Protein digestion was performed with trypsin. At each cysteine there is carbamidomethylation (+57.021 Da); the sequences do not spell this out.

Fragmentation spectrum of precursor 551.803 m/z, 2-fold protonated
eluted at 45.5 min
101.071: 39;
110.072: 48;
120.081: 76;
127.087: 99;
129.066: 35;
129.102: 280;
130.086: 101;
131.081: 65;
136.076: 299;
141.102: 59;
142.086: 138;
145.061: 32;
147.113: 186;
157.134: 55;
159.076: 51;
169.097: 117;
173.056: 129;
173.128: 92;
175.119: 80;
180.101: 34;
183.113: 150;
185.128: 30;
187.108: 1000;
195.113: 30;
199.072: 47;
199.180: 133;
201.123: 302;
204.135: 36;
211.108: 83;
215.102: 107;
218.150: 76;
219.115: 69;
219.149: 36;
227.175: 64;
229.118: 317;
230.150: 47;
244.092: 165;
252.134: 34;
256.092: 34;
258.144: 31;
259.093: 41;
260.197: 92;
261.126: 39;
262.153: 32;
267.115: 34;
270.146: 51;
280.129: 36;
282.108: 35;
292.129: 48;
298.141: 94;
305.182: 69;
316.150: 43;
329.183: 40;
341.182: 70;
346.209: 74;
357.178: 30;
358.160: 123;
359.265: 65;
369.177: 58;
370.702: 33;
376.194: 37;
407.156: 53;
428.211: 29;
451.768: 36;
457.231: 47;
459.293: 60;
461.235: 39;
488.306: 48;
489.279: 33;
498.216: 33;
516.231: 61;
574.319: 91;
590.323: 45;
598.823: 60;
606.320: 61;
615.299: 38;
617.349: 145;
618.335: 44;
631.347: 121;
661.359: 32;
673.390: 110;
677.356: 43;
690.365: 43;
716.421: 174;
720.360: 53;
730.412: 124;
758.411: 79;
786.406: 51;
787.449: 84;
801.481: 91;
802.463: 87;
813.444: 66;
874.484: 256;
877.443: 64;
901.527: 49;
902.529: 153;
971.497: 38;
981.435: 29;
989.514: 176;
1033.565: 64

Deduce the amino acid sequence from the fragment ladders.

Charge 2+ and m/z 551.803 put the neutral mass of the precursor at 1101.591 Da.

Series: y; read from: C-terminus; start: water plus a proton (19.018):
y1 147.113: +128.095 = K
y2 260.197: +113.084 = L/I
y3 359.265: +99.068 = V
y4 488.306: +129.041 = E
y5 617.349: +129.043 = E
y6 716.421: +99.072 = V
y7 787.449: +71.028 = A
y8 874.484: +87.035 = S
y9 989.514: +115.030 = D
Mass difference, last y ion to MH+: 113.08 = L/I

The b ladder begins at 1.007 (a proton) and is read from the N-terminus:
b2 229.118: +228.111 = a gap, perhaps D + L/I, or E + V, or M + P
b3 316.150: +87.032 = S
b? 615.299: +299.149 = a gap, perhaps L/I + W

Assigned peptide LDSAVEEVIK, theoretical mass 1101.592 Da. Note that the steps do not separate L from I.

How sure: 0.99
Matched peaks: 147.113 y1; 260.197 y2; 359.265 y3; 488.306 y4; 617.349 y5; 716.421 y6; 787.449 y7; 874.484 y8; 989.514 y9; 229.118 b2; 316.150 b3; 615.299 b6; 129.102 y1-18; 130.086 y1-17; 971.497 y9-18; 211.108 b2-18; 298.141 b3-18; 369.177 b4-18; 201.123 a2; 258.144 SAV internal; 358.160 VEE internal; 457.231 VEEV internal